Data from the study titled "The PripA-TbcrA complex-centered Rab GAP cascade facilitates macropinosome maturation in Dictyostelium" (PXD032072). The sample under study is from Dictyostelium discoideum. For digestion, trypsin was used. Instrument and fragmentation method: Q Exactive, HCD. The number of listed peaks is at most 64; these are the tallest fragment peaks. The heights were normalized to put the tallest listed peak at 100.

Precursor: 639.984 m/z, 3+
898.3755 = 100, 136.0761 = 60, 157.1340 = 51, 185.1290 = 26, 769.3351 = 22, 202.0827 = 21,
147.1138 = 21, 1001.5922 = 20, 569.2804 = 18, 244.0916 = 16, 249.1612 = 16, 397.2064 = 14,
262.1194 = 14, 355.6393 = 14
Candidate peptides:
#1 AISNIFNFIEENESYK: strong, 90%
Molecular formula: C87H128N20O29 | Monoisotopic mass: 1916.9156 Da | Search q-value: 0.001 | Observed mass: 1916.930 Da
Assigned peaks:
- 136.0761: immonium Y
- 147.1138: y1
- 157.1340: a2
- 185.1290: b2
- 202.0827: internal-SN
- 244.0916: internal-EN
- 262.1194: internal-FN
- 397.2064: y3
- 769.3351: y6
- 898.3755: y7